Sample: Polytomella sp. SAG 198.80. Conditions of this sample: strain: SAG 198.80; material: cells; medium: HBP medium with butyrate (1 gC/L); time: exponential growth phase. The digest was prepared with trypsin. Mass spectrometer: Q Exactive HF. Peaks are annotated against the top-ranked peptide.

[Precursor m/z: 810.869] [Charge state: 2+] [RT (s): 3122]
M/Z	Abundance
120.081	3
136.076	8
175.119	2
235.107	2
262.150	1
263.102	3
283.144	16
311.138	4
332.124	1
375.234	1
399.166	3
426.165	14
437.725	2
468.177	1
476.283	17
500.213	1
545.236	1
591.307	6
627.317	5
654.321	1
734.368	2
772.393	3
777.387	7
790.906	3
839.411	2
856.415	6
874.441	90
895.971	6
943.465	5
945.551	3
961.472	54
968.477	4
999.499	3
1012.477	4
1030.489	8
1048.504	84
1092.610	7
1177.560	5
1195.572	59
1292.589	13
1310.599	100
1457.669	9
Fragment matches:
y1: 175.119
y2: 262.150
y3: 375.234
y4: 476.283
y5: 591.307
y6: 777.387
y7: 874.441
y7++: 437.725
y8: 961.472
y9: 1048.504
y10: 1195.572
y11: 1310.599
y12: 1457.669
b2: 311.138
b3: 426.165
y8-H2O: 943.465
y9-H2O: 1030.489
y10-H2O: 1177.560
y11-H2O: 1292.589
a2: 283.144
FS internal: 235.107
FD internal: 263.102
PWD internal: 399.166
PWDT internal: 500.213
immonium F: 120.081
immonium Y: 136.076
First choice: YFDFSSPWDTLSR 0.99
Mods: none
Share of listed intensity explained: 91%
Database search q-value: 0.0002
Measured neutral mass: 1619.723 Da